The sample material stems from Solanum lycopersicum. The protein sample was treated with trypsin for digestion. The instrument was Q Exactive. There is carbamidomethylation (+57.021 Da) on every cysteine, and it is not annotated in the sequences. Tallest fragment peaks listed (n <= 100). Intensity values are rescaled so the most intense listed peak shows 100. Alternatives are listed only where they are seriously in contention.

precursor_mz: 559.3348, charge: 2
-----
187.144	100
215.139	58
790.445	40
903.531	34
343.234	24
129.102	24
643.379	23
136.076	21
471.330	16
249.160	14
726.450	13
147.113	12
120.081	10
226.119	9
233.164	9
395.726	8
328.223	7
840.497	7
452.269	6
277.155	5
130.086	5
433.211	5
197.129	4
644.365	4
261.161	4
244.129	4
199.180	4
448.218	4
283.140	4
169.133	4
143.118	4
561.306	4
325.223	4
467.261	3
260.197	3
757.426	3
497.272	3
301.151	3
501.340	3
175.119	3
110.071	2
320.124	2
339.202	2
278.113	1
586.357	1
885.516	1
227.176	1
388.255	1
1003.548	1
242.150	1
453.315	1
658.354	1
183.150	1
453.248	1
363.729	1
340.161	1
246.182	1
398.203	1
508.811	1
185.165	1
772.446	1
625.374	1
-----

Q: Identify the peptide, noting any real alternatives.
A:
1) TLLFGDKPVK (confidence 99%)

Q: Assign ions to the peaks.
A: 120.081 immonium F | 129.102 y1-H2O | 130.086 y1-NH3 | 147.113 y1 | 187.144 a2 | 197.129 b2-H2O | 199.180 internal LL-CO | 215.139 b2 | 227.176 internal LL | 233.164 internal LF-CO | 244.129 internal DK | 246.182 y2 | 261.161 internal LF | 301.151 internal GDK | 320.124 internal FGD | 325.223 y3-H2O | 328.223 b3 | 343.234 y3 | 395.726 y7++ | 398.203 internal GDKP | 433.211 internal LFGD | 448.218 internal FGDK | 452.269 y8++ | 471.330 y4 | 508.811 y9++ | 586.357 y5 | 625.374 y6-H2O | 643.379 y6 | 757.426 b7-H2O | 790.445 y7 | 885.516 y8-H2O | 903.531 y8

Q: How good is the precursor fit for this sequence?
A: Taking 559.3344 as the calculated m/z, the error equals +0.7 ppm.

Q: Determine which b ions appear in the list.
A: b2 and b3.

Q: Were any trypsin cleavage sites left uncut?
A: The peptide contains none.